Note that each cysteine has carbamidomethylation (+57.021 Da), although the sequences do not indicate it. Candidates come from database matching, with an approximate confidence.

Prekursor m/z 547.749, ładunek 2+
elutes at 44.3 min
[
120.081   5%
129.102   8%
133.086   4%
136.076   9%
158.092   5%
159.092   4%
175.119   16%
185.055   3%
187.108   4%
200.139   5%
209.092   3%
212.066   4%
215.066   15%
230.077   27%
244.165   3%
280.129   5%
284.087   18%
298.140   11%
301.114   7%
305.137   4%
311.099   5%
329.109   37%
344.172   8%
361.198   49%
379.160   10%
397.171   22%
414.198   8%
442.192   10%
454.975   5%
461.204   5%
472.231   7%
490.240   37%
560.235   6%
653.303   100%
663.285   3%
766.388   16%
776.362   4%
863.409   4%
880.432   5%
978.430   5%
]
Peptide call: (+42.01)-GDNIYEWR, probability 0.99
Calculated mass: 1093.4829 Da
Bonds covered: 6 of 7
Observed mass: 1093.483 Da
Order not fixed by the main ion series: G1-D2
Identified fragments: 136.08 (Imm-Y); 158.09 (y1-NH3); 159.09 (Imm-W); 175.12 (y1); 215.07 (b2); 230.08 (int DN); 301.11 (a3); 311.10 (b3-H2O); 329.11 (b3); 344.17 (y2-NH3); 361.20 (y2); 414.20 (a4); 442.19 (b4); 472.23 (y3-H2O); 490.24 (y3); 653.30 (y4); 766.39 (y5); 863.41 (y6-NH3); 880.43 (y6); 978.43 (y7-NH3)

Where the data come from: The sample material stems from Homo sapiens. Proteins were digested with trypsin. The experiment used HCD for fragmentation.